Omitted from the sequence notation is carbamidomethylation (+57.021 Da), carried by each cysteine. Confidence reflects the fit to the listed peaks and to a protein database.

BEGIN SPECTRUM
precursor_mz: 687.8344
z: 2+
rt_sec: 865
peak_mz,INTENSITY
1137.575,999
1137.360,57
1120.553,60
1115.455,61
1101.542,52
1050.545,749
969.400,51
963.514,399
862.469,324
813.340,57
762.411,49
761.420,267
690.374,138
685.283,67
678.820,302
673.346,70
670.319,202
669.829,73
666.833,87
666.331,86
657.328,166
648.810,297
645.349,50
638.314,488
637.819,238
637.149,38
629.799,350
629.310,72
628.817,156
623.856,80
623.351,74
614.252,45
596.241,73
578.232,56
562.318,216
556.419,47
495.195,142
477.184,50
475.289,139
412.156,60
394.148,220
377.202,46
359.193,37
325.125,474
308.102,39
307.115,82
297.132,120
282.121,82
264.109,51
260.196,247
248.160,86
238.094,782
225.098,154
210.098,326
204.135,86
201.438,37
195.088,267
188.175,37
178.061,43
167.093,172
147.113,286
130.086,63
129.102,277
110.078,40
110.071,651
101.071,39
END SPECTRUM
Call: (carb)-GHSSTTAQSSQLK
Match probability: 99%
Calculated monoisotopic mass: 1373.6535 Da; Error: +0.5 ppm; Share of listed intensity explained: 72%; Source protein: Zinc finger protein 608 (ZNF608, Q9ULD9); Protein positions: 978-990; Measured neutral mass: 1373.654 Da; Stretches of unproven order: S10-Q11
What each peak is:
m/z 1137.575: y11
m/z 238.094: b2
m/z 1050.545: y10
m/z 110.071: imm(H)
m/z 325.125: b3
m/z 963.514: y9
m/z 210.098: a2
m/z 862.469: y8
m/z 678.820: precursor-H2O²⁺
m/z 147.113: y1
m/z 129.102: y1-H2O
m/z 761.420: y7
m/z 260.196: y2
m/z 637.819: y12²⁺
m/z 394.148: b4-H2O
m/z 562.318: y5
m/z 628.817: y12-H2O²⁺
m/z 225.098: int HS
m/z 495.195: b5-H2O
m/z 475.289: y4
m/z 690.374: y6
m/z 297.132: a3
m/z 307.115: b3-H2O
m/z 596.241: b6-H2O
m/z 629.310: y12-NH3²⁺
m/z 673.346: y6-NH3
m/z 685.283: b7
m/z 130.086: y1-NH3
m/z 1115.455: b11
m/z 412.156: b4
m/z 1120.553: y11-NH3
m/z 813.340: b8
m/z 969.400: b10-H2O
m/z 614.252: b6
m/z 101.071: imm(Q)

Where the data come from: Sample organism: Homo sapiens. Conditions of this sample: strain: U2OS; treatment: untreated; time: 0 h; extract: His10-SUMO-2 conjugate purification (denaturing). Proteins were proteolysed with trypsin. Fragmented using HCD.